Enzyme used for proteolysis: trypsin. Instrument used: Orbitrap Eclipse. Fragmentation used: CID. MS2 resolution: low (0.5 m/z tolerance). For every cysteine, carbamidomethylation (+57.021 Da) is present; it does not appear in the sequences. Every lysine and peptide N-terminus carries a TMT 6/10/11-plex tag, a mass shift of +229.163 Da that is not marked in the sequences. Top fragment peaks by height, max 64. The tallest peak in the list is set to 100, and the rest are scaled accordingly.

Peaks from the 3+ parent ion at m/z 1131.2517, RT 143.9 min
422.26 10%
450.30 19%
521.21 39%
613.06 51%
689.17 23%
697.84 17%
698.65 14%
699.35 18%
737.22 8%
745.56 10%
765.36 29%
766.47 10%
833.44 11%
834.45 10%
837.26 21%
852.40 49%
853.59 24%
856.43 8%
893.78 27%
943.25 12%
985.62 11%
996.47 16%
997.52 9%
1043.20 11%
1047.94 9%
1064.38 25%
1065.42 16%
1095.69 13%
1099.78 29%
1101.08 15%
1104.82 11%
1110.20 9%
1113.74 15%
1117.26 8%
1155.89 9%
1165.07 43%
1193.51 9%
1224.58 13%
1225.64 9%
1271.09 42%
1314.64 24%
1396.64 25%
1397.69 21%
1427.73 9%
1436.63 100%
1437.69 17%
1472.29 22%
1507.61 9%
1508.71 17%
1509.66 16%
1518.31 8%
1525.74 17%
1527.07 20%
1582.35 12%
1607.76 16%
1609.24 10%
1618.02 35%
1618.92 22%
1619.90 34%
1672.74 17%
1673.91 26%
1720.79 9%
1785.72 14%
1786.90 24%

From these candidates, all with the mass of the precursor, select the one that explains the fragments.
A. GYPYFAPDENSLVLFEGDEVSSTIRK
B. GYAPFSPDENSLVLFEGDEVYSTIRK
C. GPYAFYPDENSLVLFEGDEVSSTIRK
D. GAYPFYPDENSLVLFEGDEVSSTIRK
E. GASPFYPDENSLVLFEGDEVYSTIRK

It's B: GYAPFSPDENSLVLFEGDEVYSTIRK. Ion matches (b and y): 3 for A, 27 for B, 4 for C, 6 for D and 23 for E.

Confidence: confident
Peaks accounted for: a2+ at 422.26; b2+ at 450.30; b3+ at 521.21; y8++ at 613.06; b5+ at 765.36; b5+ iso1 at 766.47; y5+ at 833.44; b6+ at 852.40; b6+ iso1 at 853.59; y13++ at 893.78; y14++ at 943.25; y6+ at 996.47; y6+ iso1 at 997.52; y16++ at 1043.20; b8+ at 1064.38; b8+ iso1 at 1065.42; y7+ at 1095.69; y18++ at 1165.07; b9+ at 1193.51; y8+ at 1224.58; y8+ iso1 at 1225.64; y20++ or b21-H2O++ at 1271.09; y21++ or b22-H2O++ at 1314.64; y10+ at 1396.64; y10+ iso1 at 1397.69; y23++ at 1436.63; b12+ at 1507.61; b25++ or y11-NH3+ at 1508.71; y11+ at 1525.74; y12+ at 1672.74